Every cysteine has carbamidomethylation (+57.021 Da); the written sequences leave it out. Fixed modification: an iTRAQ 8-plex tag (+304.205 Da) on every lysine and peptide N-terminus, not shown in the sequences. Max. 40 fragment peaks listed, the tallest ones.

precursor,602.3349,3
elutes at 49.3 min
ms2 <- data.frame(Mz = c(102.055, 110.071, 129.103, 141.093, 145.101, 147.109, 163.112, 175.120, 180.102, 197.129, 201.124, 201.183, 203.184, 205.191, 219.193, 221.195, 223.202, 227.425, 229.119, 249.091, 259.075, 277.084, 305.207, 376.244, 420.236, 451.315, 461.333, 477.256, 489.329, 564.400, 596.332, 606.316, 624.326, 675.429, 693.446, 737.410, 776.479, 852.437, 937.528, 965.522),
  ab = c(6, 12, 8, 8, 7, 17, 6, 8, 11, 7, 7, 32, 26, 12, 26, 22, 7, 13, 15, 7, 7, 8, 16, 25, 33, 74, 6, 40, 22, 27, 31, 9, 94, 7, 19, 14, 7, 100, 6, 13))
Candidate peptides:
- DGFIDLM[Oxidation]ELK	99%
Mods: oxidation on M7 | Molecular formula: C67[13C]14H133N17[15N]2O24S | Theoretical neutral mass: 1803.9902 Da | Precursor mass error: -4.1 ppm | Matched intensity: 64% | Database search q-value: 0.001
Peak assignments:
- 102.055: imm E
- 201.124: int(ID-CO)
- 229.119: int(ID)
- 249.091: int(M[Oxidation]E-CO)
- 259.075: int(M[Oxidation]E-H2O)
- 277.084: int(M[Oxidation]E)
- 420.236: b1
- 451.315: y1
- 477.256: b2
- 564.400: y2
- 596.332: prec-H2O^3+
- 606.316: b3-H2O
- 624.326: b3
- 675.429: y3-H2O
- 693.446: y3
- 737.410: b4
- 776.479: y4-CH4SO
- 852.437: b5
- 937.528: a6
- 965.522: b6

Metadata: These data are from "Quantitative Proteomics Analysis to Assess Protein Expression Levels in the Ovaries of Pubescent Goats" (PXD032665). Sample organism: Capra hircus. Sample conditions: strain: Anhui white goat; material: ovary; itraq mix: prepubertal and pubertal ovaries. Digestion: trypsin. Instrument for these spectra: Q Exactive HF.